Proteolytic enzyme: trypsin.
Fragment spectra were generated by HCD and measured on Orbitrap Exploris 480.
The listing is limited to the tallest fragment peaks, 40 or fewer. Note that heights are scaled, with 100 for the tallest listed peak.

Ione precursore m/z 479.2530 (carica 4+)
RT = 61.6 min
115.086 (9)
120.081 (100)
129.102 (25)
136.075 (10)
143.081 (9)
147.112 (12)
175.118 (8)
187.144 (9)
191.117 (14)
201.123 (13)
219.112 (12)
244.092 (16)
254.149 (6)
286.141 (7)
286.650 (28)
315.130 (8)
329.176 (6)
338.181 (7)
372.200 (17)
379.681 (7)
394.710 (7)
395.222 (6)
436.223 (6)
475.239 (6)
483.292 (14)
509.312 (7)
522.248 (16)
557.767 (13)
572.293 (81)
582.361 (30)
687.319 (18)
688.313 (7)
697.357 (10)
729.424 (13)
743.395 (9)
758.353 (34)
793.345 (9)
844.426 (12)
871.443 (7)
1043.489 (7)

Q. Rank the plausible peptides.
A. TKVPGVFAAGDIADPHYR (prob. 98%)

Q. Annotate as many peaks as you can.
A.
* 115.086 = internal AA-CO
* 120.081 = imm. F
* 136.075 = imm. Y
* 143.081 = internal AA
* 175.118 = y1
* 191.117 = internal FA-CO
* 219.112 = internal FA
* 244.092 = internal AGD
* 254.149 = internal VPG
* 286.141 = internal GDI
* 286.650 = y4 2+
* 315.130 = internal AAGD
* 338.181 = y2
* 379.681 = y6 2+
* 436.223 = y7 2+
* 475.239 = y3
* 483.292 = b5
* 522.248 = y9 2+
* 557.767 = y10 2+
* 572.293 = y4
* 582.361 = b6
* 687.319 = y5
* 729.424 = b7
* 758.353 = y6
* 871.443 = y7
* 1043.489 = y9

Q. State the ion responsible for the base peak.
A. The ion imm. F accounts for m/z 120.081: the immonium ion of phenylalanine.

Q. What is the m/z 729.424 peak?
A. Identity of m/z 729.424: b7 - the first 7 residues (TKVPGVF), charge 1+.